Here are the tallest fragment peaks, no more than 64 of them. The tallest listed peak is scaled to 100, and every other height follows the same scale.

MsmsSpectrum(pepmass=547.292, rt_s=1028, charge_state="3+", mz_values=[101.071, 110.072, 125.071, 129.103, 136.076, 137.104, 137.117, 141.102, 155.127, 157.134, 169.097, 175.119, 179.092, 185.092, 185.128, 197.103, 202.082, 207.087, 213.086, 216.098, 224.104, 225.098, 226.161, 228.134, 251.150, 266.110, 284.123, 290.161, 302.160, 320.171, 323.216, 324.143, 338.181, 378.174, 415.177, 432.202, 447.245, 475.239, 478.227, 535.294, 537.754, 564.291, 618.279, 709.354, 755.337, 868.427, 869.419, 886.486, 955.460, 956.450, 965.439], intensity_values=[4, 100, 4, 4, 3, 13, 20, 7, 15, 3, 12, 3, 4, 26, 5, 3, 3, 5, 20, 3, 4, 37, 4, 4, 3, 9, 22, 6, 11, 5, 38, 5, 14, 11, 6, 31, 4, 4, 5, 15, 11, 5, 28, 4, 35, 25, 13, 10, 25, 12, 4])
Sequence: DPALNSGVSQK(+8.01)PDPAK(+8.01) (probable, 90%)
Mods: a heavy SILAC label on K11 and a heavy SILAC label on K16
Molecular formula: C57[13C]12H114N16[15N]4O25
Intensity explained: 27%
Cleavages seen: 7 of 15
Source protein: DNA topoisomerase 2-alpha (TOP2A, P11388)
Position in protein: 1444-1459
Peak identities:
mz,ion
101.071,immonium Q
137.117,y1-H2O
155.127,y1
185.092,a2
213.086,b2
226.161,y2
266.110,b3-H2O
284.123,b3
323.216,y3
535.294,y5
886.486,y8

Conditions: The biological material was derived from Homo sapiens. The sample: strain: HEK293T; material: nuclear extract pull-down; extract: mononucleosome pull-down, in-gel digest; bait: H2AK119ub1 mononucleosome and unmodified H2A mononucleosome mixed. Proteolysis was carried out with trypsin. The fragmentation method was HCD, and the measurements were made on Q Exactive.